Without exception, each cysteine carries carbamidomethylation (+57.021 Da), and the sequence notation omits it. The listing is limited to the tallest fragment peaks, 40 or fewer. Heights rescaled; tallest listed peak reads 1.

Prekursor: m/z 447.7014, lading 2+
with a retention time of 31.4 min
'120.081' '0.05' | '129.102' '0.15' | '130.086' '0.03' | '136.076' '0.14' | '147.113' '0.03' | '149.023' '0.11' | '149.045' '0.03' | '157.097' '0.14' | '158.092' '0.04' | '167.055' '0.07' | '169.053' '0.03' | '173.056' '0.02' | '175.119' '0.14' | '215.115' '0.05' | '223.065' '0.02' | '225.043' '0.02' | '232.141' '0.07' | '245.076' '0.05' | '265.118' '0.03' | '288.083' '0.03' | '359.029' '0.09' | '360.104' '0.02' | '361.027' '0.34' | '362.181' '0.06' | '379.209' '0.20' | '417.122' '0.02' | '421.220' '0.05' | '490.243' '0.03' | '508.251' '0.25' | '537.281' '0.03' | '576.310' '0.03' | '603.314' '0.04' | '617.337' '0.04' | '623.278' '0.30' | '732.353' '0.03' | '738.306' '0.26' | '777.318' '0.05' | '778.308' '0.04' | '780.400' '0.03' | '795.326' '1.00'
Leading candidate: VGDDEFGR
Confidence in the match: confident, 99%
Could also be: n/a
Mods: none
Elemental formula: C37H55N11O15
Error: +0.4 ppm
Cleavages seen: 7 of 7
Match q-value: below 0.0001
Measured neutral mass: 893.388 Da
Peak identities: [(120.081, "imm(F)"), (129.102, "a2"), (157.097, "b2"), (158.092, "y1-NH3"), (173.056, "GD internal"), (175.119, "y1"), (215.115, "y2-NH3"), (232.141, "y2"), (245.076, "DE internal"), (288.083, "GDD internal"), (360.104, "DDE internal"), (362.181, "y3-NH3"), (379.209, "y3"), (417.122, "GDDE internal"), (490.243, "y4-H2O"), (508.251, "y4"), (623.278, "y5"), (738.306, "y6"), (777.318, "y7-H2O"), (778.308, "y7-NH3"), (795.326, "y7")]

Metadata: The sample derives from Solanum lycopersicum. Sample details: strain: Micro-Tom; material: stamens from 10 mm floral buds. The protease used was trypsin. Which instrument? Q Exactive.